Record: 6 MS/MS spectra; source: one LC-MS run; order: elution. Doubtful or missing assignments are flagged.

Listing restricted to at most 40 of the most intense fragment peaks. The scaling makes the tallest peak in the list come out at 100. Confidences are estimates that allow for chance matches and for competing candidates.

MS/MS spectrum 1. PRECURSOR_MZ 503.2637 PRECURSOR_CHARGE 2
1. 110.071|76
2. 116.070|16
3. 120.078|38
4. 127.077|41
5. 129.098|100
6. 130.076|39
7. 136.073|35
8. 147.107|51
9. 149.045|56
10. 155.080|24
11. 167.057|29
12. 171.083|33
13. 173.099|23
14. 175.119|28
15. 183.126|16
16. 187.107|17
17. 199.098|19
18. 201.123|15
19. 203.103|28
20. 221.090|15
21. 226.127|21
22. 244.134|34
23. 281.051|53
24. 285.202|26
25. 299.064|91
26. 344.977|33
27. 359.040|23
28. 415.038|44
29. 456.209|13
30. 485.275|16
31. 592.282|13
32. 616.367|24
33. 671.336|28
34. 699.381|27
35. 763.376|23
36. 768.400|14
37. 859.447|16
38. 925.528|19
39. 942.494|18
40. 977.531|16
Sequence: IQEGAAM[Oxidation]IR via the M+1 peak
Assignment confidence: 0.25
Other contenders: anything else (0.75)
Labelled peaks: 175.119 is y1, 699.381 is y7-CH4SO, 763.376 is y7

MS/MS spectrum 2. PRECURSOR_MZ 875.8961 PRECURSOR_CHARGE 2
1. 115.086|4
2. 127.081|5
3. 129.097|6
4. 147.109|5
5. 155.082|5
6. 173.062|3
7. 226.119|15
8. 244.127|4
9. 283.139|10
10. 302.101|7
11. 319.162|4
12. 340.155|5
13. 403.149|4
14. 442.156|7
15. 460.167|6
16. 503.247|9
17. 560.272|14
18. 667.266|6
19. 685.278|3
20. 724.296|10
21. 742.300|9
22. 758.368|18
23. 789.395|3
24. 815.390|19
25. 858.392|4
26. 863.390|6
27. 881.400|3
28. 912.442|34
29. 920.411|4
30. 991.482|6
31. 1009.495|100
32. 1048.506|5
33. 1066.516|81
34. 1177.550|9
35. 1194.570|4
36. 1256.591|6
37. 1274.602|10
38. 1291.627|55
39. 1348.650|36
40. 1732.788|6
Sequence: N[Deamidated]GETGPQGPPGPTGPSGDK
Assignment confidence: 0.95
Chemical formula: C72H111N21O30
Labelled peaks: 155.082 is internal-GP, 226.119 is internal-PQ, 244.127 is y2-H2O, 283.139 is internal-GPQ, 302.101 is b3, 319.162 is y3, 403.149 is b4, 442.156 is b5-H2O, 460.167 is b5, 503.247 is y5, 560.272 is y6, 667.266 is b7-H2O, 685.278 is b7, 724.296 is b8-H2O, 742.300 is b8, 758.368 is y8, 815.390 is y9, 912.442 is y10, 991.482 is y11-H2O, 1009.495 is y11, 1048.506 is y12-H2O, 1066.516 is y12, 1177.550 is y13-NH3, 1194.570 is y13, 1274.602 is y14-NH3, 1291.627 is y14, 1348.650 is y15

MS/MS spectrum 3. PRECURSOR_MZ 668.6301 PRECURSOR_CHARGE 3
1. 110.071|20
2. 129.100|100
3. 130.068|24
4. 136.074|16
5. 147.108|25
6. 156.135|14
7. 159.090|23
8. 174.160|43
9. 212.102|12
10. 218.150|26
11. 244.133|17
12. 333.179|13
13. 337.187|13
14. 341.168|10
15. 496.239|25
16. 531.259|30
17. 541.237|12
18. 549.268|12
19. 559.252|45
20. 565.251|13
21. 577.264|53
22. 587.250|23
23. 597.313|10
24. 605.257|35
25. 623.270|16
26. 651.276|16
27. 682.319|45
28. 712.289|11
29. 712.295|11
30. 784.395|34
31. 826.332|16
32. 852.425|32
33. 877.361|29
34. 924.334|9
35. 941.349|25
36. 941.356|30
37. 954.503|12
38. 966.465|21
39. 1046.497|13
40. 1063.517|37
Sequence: PSHGWM[Oxidation]NDPNGLWYDAK
Assignment confidence: 0.95
Chemical formula: C90H122N24O27S
Labelled peaks: 110.071 is imm. H, 129.100 is y1-H2O, 136.074 is imm. Y, 159.090 is imm. W, 218.150 is y2, 333.179 is y3, 496.239 is y4, 565.251 is b5, 682.319 is y5, 712.289 is b6, 826.332 is b7, 852.425 is y7, 877.361 is b8-CH4SO, 924.334 is b8-NH3, 941.356 is b8, 966.465 is y8, 1046.497 is y9-NH3, 1063.517 is y9

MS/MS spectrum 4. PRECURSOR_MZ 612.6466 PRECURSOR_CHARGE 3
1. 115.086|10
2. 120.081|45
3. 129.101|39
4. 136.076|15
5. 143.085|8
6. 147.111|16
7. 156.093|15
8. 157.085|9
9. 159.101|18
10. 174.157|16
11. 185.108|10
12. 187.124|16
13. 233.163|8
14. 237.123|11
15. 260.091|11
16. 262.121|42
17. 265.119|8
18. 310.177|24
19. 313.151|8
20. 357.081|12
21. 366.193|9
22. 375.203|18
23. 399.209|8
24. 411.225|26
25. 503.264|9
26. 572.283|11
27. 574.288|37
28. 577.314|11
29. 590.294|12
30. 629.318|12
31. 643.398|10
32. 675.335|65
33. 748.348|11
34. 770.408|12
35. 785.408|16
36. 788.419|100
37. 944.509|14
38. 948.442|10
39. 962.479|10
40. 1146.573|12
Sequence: FNIQSVSDGVLTYTYK via the M+1 peak
Assignment confidence: 0.99
Chemical formula: C84H127N19O27
Labelled peaks: 120.081 is imm. F, 129.101 is y1-H2O, 136.076 is imm. Y, 147.111 is y1, 237.123 is internal-TY-CO, 262.121 is b2, 265.119 is internal-TY, 310.177 is y2, 375.203 is b3, 411.225 is y3, 503.264 is b4, 572.283 is b5-H2O, 574.288 is y4, 590.294 is b5, 675.335 is y5, 770.408 is y6-H2O, 788.419 is y6, 944.509 is y8, 948.442 is b9, 1146.573 is y10

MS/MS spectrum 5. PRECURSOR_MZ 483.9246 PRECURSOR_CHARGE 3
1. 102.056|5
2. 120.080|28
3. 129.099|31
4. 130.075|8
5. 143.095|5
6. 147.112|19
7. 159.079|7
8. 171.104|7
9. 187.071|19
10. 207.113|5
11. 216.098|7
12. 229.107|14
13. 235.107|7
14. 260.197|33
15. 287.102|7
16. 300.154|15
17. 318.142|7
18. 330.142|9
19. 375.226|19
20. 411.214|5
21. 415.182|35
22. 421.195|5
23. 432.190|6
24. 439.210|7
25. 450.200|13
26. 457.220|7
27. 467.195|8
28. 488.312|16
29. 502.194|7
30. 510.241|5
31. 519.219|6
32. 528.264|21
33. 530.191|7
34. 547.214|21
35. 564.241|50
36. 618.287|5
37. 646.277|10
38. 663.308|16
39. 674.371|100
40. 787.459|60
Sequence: FSTNNVIGEIDIK
Assignment confidence: 0.99
Chemical formula: C64H104N16O22
Labelled peaks: 102.056 is imm. E, 120.080 is imm. F, 147.112 is y1, 187.071 is internal-GE, 207.113 is a2, 216.098 is internal-TN, 235.107 is b2, 260.197 is y2, 300.154 is internal-IGE, 318.142 is b3-H2O, 330.142 is internal-TNN, 375.226 is y3, 415.182 is internal-GEID, 432.190 is b4-H2O, 450.200 is b4, 488.312 is y4, 547.214 is b5-NH3, 564.241 is b5, 646.277 is b6-NH3, 663.308 is b6, 674.371 is y6, 787.459 is y7

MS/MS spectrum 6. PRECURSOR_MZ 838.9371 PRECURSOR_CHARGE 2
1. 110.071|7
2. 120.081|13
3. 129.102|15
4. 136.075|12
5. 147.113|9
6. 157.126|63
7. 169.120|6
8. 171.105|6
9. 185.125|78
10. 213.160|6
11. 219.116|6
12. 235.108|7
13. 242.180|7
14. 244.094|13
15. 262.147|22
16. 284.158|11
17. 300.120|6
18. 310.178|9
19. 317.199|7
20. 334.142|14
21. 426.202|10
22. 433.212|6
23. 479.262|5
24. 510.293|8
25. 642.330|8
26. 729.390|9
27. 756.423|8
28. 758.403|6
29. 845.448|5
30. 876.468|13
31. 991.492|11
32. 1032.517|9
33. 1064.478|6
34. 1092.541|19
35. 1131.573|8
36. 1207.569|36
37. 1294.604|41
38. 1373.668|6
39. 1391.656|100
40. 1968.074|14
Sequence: SVM[Oxidation]VLVNYIYFNAK
Assignment confidence: 0.90
Chemical formula: C79H121N17O21S
Labelled peaks: 120.081 is imm. F, 129.102 is y1-H2O, 136.075 is imm. Y, 147.113 is y1, 334.142 is b3, 433.212 is b4, 479.262 is y4, 642.330 is y5, 1032.517 is y8, 1131.573 is y9

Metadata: Digestion: trypsin.